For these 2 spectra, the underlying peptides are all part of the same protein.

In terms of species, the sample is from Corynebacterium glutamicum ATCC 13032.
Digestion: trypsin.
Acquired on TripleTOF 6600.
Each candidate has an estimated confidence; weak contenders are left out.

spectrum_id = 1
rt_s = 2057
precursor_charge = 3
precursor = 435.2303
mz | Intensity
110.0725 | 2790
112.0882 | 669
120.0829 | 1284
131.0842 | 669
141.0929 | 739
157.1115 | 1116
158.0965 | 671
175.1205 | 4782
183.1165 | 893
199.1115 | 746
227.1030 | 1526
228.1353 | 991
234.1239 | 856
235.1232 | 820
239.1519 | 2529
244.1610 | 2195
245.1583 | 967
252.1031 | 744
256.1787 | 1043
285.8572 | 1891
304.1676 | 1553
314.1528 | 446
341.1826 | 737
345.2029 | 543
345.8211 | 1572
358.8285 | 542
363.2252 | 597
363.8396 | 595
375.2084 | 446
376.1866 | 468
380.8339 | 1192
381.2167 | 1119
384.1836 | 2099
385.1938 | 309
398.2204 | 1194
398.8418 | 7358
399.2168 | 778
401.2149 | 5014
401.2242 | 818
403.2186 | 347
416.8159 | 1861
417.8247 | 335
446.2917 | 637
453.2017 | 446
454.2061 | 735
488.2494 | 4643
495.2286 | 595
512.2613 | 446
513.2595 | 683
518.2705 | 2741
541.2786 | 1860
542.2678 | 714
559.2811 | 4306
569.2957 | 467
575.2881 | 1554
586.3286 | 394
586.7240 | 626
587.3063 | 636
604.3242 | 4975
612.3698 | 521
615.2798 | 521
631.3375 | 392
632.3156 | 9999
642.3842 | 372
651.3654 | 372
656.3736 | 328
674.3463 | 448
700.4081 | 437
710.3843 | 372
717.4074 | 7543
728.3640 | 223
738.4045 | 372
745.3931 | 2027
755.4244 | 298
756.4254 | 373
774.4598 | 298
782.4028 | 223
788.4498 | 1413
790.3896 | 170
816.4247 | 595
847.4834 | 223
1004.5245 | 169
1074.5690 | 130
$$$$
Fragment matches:
- y(1)+, 175.1205
- y(2)+, 304.1676
- y(3)+, 401.2149
- y(4)+, 488.2494
- y(5)+, 559.2811
- b(2)+, 256.1787
- b(4)+, 518.2705
- b(5)+, 575.2881
- b(6)+, 632.3156
- b(7)+, 745.3931
- b(8)+, 816.4247
- y(3)-NH3+, 384.1836
- y(5)-H2O+, 541.2786
- y(8)-NH3++, 385.1938
- b(2)-NH3+, 239.1519
- b(6)-NH3+, 615.2798
- b(7)-NH3+, 728.3640
- a(6)+, 604.3242
- a(7)+, 717.4074
- int. PE, 227.1030
- int. GGL, 228.1353
- imm. R-NH3, 112.0882
- imm. F, 120.0829
Match: VRFDGGLASPER
Confidence: confident, 99%
Other candidates: none close

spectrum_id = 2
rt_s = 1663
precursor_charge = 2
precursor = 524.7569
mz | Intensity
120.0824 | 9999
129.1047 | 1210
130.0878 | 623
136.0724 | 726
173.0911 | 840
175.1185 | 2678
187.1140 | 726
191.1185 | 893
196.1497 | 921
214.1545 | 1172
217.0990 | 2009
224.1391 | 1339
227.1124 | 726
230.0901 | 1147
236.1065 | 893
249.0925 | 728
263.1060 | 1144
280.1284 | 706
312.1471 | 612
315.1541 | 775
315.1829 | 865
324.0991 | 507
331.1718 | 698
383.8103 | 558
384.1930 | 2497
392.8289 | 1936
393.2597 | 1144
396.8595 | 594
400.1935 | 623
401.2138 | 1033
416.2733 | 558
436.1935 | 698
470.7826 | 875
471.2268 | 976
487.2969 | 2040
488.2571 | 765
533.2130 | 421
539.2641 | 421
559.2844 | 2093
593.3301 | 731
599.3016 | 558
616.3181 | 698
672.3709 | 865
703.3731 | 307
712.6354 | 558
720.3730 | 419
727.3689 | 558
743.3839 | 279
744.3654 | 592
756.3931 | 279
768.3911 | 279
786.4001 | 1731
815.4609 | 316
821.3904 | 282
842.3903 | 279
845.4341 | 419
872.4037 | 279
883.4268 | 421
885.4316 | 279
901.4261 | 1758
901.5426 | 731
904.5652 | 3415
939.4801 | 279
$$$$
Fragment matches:
- y(1)+, 175.1185
- y(3)+, 401.2138
- y(5)+, 559.2844
- y(6)+, 672.3709
- y(8)+, 786.4001
- y(9)+, 901.4261
- b(2)+, 263.1060
- y(3)-NH3+, 384.1930
- y(4)-NH3+, 471.2268
- y(8)-H2O+, 768.3911
- y(9)-H2O+, 883.4268
- imm. F, 120.0824
Match: FDGGLASPER
Confidence: confident, 99%
Other candidates: none close

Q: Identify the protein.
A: assimilatory sulfite reductase (ferredoxin) (Cgl2817, Q8NLW9).

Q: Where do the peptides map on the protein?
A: VRFDGGLASPER (106-117), FDGGLASPER (108-117).

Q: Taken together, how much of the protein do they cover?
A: The protein has 561 residues and they cover 12 of them (2%).